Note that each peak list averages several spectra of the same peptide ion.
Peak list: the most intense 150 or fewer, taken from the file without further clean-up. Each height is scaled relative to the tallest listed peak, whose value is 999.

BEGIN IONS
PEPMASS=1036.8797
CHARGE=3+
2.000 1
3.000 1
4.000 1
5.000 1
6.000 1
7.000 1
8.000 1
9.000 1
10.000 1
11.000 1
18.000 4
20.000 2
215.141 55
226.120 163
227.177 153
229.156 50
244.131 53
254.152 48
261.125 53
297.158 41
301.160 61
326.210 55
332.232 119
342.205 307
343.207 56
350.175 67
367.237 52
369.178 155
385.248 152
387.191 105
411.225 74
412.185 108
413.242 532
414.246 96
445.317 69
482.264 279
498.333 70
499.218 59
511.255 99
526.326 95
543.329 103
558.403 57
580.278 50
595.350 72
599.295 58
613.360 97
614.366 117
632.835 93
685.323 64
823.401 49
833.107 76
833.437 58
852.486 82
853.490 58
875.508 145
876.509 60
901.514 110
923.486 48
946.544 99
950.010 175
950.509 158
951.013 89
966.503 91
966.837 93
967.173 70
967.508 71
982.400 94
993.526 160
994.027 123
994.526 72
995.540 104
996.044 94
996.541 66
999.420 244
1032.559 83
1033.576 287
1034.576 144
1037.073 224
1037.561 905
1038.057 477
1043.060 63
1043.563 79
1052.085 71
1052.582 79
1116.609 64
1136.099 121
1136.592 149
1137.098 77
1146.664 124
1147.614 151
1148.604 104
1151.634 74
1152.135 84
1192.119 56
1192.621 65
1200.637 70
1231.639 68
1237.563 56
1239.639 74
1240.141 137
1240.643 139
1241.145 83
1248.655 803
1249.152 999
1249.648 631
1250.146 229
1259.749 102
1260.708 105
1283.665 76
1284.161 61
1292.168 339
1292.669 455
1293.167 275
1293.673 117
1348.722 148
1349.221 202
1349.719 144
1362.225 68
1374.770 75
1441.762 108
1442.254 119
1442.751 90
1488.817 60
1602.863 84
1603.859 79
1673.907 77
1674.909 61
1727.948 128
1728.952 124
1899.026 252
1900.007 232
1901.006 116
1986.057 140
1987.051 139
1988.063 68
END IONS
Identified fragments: 332.232 y3; 445.317 y4; 558.403 y5; 875.508 y8; 946.544 y9; 1033.576 y10; 1146.664 y11; 1259.749 y12; 1374.770 y13; 1488.817 y14; 1602.863 y15; 1673.907 y16; 1899.026 y18; 950.010 y18 2+; 1986.057 y19; 993.526 y19 2+; 1043.060 y20 2+; 1136.099 y22 2+; 1248.655 y24 2+; 1292.168 y25 2+; 1348.722 y26 2+; 227.177 b2; 342.205 b3; 413.242 b4; 526.326 b5; 613.360 b6; 1239.639 y24-H2O 2+; 1240.141 y24-NH3 2+; 1283.665 y25-NH3 2+; 595.350 b6-H2O; 385.248 a4; 498.333 a5; 226.120 internal PQ; 297.158 internal PQA; 387.191 internal DALS; 412.185 internal PQGE; 511.255 internal PQGEV; 343.207 b3 isotope; 414.246 b4 isotope; 876.509 y8 isotope; 950.509 y18 2+ isotope; 951.013 y18 2+ 2nd isotope; 994.027 y19 2+ isotope; 994.526 y19 2+ 2nd isotope; 1034.576 y10 isotope; 1043.563 y20 2+ isotope; 1136.592 y22 2+ isotope; 1137.098 y22 2+ 2nd isotope; 1240.643 y24-NH3 2+ isotope; 1241.145 y24-NH3 2+ 2nd isotope; 1249.152 y24 2+ isotope; 1249.648 y24 2+ 2nd isotope; 1250.146 y24 2+ 3rd isotope; 1284.161 y25-NH3 2+ isotope; 1292.669 y25 2+ isotope; 1293.167 y25 2+ 2nd isotope; 1293.673 y25 2+ 3rd isotope; 1349.221 y26 2+ isotope; 1349.719 y26 2+ 2nd isotope; 1603.859 y15 isotope; 1674.909 y16 isotope; 1900.007 y18 isotope; 1901.006 y18 2nd isotope; 1987.051 y19 isotope; 1988.063 y19 2nd isotope
Proposed peptides:
1. IIDALSPQGEVSPQANNDLLSAGMELLKGK [99%]
Matched intensity: 63% | Bond coverage: 21 of 29 | Protein: Uncharacterized protein YidB (yidB, P09996) | Residues: 100-129 | Organism: Escherichia coli | Residues the ladder does not order: P7-Q8, G9-E10, P13-Q14, G23-E25, K28-K30

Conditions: Sample origin: Escherichia coli. MS/MS fragmentation: HCD.